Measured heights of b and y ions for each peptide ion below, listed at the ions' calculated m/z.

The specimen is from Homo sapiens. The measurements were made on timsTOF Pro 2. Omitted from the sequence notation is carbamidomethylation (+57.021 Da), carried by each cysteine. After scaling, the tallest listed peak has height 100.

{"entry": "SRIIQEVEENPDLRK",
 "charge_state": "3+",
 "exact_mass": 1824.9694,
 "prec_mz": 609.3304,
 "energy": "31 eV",
 "x": [244.140, 266.166, 299.687, 303.214, 314.692, 357.224, 364.208, 371.714, 413.743, 416.298, 436.235, 470.309, 500.757, 531.325, 598.367, 599.807, 628.378, 727.410, 742.421, 791.925, 826.478, 840.439, 871.463, 955.521, 1000.506, 1084.563, 1099.574, 1198.606],
 "abundance": [28, 21, 52, 4, 55, 13, 37, 29, 26, 15, 9, 10, 29, 17, 35, 31, 100, 63, 25, 21, 32, 23, 27, 66, 11, 10, 19, 19],
 "ion": ["b2", "y4 2+", "b5 2+", "y2", "y5 2+", "b3", "b6 2+", "y6 2+", "b7 2+", "y3", "y7 2+", "b4", "y8 2+", "y4", "b5", "b10 2+", "y5", "b6", "y6", "y13 2+", "b7", "b14 2+", "y7", "b8", "y8", "b9", "y9", "b10"]}

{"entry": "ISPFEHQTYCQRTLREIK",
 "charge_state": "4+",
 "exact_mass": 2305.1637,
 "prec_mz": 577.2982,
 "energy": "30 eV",
 "x": [356.177, 522.320, 574.287, 602.335, 711.346, 734.390, 798.420, 839.405, 866.949, 931.471, 940.452, 959.473, 1005.005],
 "abundance": [90, 54, 100, 69, 56, 60, 52, 37, 52, 72, 39, 23, 96],
 "ion": ["b6 2+", "y8 2+", "b5", "y9 2+", "b6", "y11 2+", "y12 2+", "b7", "y13 2+", "y14 2+", "b8", "b15 2+", "y15 2+"]}

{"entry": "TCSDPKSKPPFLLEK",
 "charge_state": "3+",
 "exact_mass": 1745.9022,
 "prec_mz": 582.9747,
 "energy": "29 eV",
 "x": [262.086, 349.118, 422.252, 452.713, 464.145, 502.324, 642.390, 649.392, 679.842, 689.292, 736.384, 743.419, 746.445, 776.324, 800.906, 823.435, 843.497, 904.419, 971.592, 1001.472, 1058.625, 1283.772],
 "abundance": [76, 55, 87, 88, 39, 53, 100, 27, 90, 44, 59, 95, 30, 24, 38, 31, 39, 41, 50, 19, 23, 15],
 "ion": ["b2", "b3", "y7 2+", "b8 2+", "b4", "y4", "y11 2+", "y5", "b12 2+", "b6", "b13 2+", "y13 2+", "y6", "b7", "b14 2+", "y14 2+", "y7", "b8", "y8", "b9", "y9", "y11"]}

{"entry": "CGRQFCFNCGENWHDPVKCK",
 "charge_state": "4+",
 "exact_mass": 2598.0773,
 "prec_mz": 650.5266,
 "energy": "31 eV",
 "x": [307.143, 325.147, 374.160, 405.163, 435.238, 535.718, 592.287, 615.734, 631.360, 649.287, 656.809, 685.320, 746.387, 765.335, 809.318, 822.356, 883.445, 895.891, 956.387, 1069.525, 1070.429, 1082.930],
 "abundance": [45, 69, 40, 38, 21, 58, 68, 67, 78, 41, 32, 53, 45, 37, 18, 100, 29, 22, 30, 35, 51, 42],
 "ion": ["y2", "b5 2+", "b3", "b6 2+", "y3", "b8 2+", "y9 2+", "b9 2+", "y5", "b5", "y10 2+", "y11 2+", "y6", "y12 2+", "b6", "y13 2+", "y7", "y14 2+", "b7", "y8", "b8", "b17 2+"]}

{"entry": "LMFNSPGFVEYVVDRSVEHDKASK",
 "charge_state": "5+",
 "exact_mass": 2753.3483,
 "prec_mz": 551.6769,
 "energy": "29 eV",
 "x": [593.275, 685.363, 685.855, 735.389, 816.921, 881.442, 930.976],
 "abundance": [51, 37, 47, 71, 100, 33, 75],
 "ion": ["b5", "y6", "y12 2+", "y13 2+", "y14 2+", "y15 2+", "y16 2+"]}

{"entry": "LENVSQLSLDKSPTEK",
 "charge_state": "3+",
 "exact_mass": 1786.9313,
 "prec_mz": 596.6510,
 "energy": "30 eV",
 "x": [357.177, 377.203, 456.245, 459.251, 474.256, 559.309, 561.288, 614.333, 623.338, 657.849, 666.854, 689.383, 716.388, 773.410, 821.420, 837.931, 917.494, 1004.526, 1117.610],
 "abundance": [100, 56, 51, 93, 50, 65, 62, 15, 60, 34, 91, 58, 36, 98, 92, 77, 7, 69, 40],
 "ion": ["b3", "y3", "b4", "y8 2+", "y4", "y10 2+", "y5", "b11 2+", "y11 2+", "b12 2+", "y12 2+", "y6", "y13 2+", "y14 2+", "b15 2+", "y15 2+", "y8", "y9", "y10"]}

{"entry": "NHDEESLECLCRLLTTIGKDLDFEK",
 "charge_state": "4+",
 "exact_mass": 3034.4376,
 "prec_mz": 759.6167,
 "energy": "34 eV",
 "x": [252.109, 367.136, 423.224, 447.732, 476.243, 477.694, 496.179, 532.785, 538.251, 625.221, 633.832, 651.335, 694.266, 766.362, 825.337, 828.859, 885.401, 894.457, 935.925, 951.478, 954.380, 986.449, 1041.540, 1042.991, 1064.562, 1071.501, 1106.061, 1135.549, 1165.610, 1266.658, 1461.205],
 "abundance": [63, 63, 70, 72, 52, 79, 40, 47, 65, 100, 32, 37, 23, 52, 54, 32, 41, 25, 48, 28, 19, 36, 49, 64, 48, 56, 49, 50, 45, 12, 5],
 "ion": ["b2", "b3", "y3", "y7 2+", "y8 2+", "b8 2+", "b4", "y9 2+", "y4", "b5", "y11 2+", "y5", "b11 2+", "y6", "b7", "b13 2+", "b14 2+", "y7", "b15 2+", "y8", "b8", "b16 2+", "y17 2+", "b17 2+", "y9", "b18 2+", "y18 2+", "b19 2+", "y10", "y11", "y24 2+"]}

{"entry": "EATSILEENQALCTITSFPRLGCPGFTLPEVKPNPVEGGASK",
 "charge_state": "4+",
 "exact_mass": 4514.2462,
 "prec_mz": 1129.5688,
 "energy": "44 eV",
 "x": [502.251, 615.335, 704.875, 744.377, 744.389, 873.420, 1115.521, 1131.557, 1296.625, 1299.643, 1408.743, 1608.813],
 "abundance": [59, 61, 94, 43, 37, 39, 16, 67, 100, 54, 31, 51],
 "ion": ["b5", "b6", "y14 2+", "b7", "y8", "b8", "b10", "b20 2+", "b23 2+", "b12", "y14", "y30 2+"]}

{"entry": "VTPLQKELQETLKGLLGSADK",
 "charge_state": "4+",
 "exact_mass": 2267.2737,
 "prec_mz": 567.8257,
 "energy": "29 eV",
 "x": [333.177, 420.209, 477.230, 519.303, 551.827, 616.348, 760.420, 865.488, 888.515, 1001.599, 1102.647],
 "abundance": [54, 100, 59, 32, 41, 82, 88, 96, 42, 75, 7],
 "ion": ["y3", "y4", "y5", "b9 2+", "y11 2+", "y12 2+", "y8", "y16 2+", "y9", "y10", "y11"]}

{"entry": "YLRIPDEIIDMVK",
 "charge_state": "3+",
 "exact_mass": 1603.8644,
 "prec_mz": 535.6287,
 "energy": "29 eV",
 "x": [377.222, 379.713, 433.256, 444.235, 492.249, 546.340, 605.333, 664.866, 718.417, 721.408, 758.420, 847.459, 887.462, 962.486, 1000.546],
 "abundance": [51, 73, 58, 50, 40, 29, 100, 30, 40, 38, 48, 30, 51, 39, 32],
 "ion": ["y3", "b6 2+", "b3", "b7 2+", "y4", "b4", "y5", "y11 2+", "y6", "y12 2+", "b6", "y7", "b7", "y8", "b8"]}

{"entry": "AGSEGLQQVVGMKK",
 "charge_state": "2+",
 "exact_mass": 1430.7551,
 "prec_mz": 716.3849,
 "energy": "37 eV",
 "x": [216.098, 345.140, 406.248, 463.270, 562.338, 643.305, 661.407, 771.363, 789.465, 870.432, 917.524, 969.500, 1030.608, 1087.629, 1157.562, 1285.657, 1303.704, 1360.725],
 "abundance": [100, 73, 92, 88, 59, 74, 63, 75, 70, 54, 78, 42, 46, 74, 94, 46, 69, 10],
 "ion": ["b3", "b4", "y3", "y4", "y5", "b7", "y6", "b8", "y7", "b9", "y8", "b10", "y9", "y10", "b12", "b13", "y12", "y13"]}

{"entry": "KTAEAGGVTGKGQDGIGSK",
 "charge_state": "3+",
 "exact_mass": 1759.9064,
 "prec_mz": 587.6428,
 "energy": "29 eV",
 "x": [430.230, 461.272, 524.275, 576.299, 630.831, 666.349, 714.378, 735.881, 761.379, 764.392, 766.389, 816.913, 872.447, 889.474, 1047.543, 1057.564],
 "abundance": [39, 54, 52, 95, 47, 41, 46, 69, 80, 50, 100, 87, 69, 44, 43, 34],
 "ion": ["b4", "y5", "y11 2+", "y6", "y14 2+", "y15 2+", "b8", "b16 2+", "y8", "b17 2+", "y17 2+", "y18 2+", "b10", "y9", "y11", "b12"]}